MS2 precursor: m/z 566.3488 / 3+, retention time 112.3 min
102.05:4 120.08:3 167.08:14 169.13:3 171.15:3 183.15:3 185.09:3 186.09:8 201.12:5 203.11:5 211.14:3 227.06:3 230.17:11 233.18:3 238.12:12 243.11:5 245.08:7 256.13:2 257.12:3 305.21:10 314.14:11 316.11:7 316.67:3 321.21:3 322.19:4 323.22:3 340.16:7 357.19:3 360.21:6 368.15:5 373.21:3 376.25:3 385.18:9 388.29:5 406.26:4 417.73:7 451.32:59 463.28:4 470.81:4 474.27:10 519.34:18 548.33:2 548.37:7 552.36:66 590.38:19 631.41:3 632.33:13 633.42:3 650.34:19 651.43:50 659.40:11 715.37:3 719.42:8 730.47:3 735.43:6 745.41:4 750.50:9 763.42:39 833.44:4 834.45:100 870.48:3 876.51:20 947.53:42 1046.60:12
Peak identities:
- 451.32: y1
- 552.36: y2
- 651.43: y3
- 750.50: y4
- 406.26: b1
- 519.34: b2
- 590.38: b3
- 719.42: b4
- 834.45: b5
- 947.53: b6
- 1046.60: b7
- 633.42: y3-H2O
- 201.12: int VT
- 227.06: int ED-H2O
- 245.08: int ED
- 316.11: int AED
- 102.05: immonium E
- 305.21: intact tag
Peptide: [+304.2071]-TIAEDLVVTK[+304.2071] (prob. 99%)
Modifications: a TMTpro tag on the N-terminus and a TMTpro tag on K10; Elemental formula: C64[13C]14H135N13[15N]4O23; Mass error: -1.3 ppm; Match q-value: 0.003; Termini: one end was not made by the enzyme; Residues the ladder does not order: none

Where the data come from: TMT-labelled peptides enriched for phosphopeptides (pS/pT/pY), fractionated, analysed by LC-MS with a 180 min gradient. The sample: fraction: 6. The proteins underwent trypsin digestion. Fragmentation = HCD.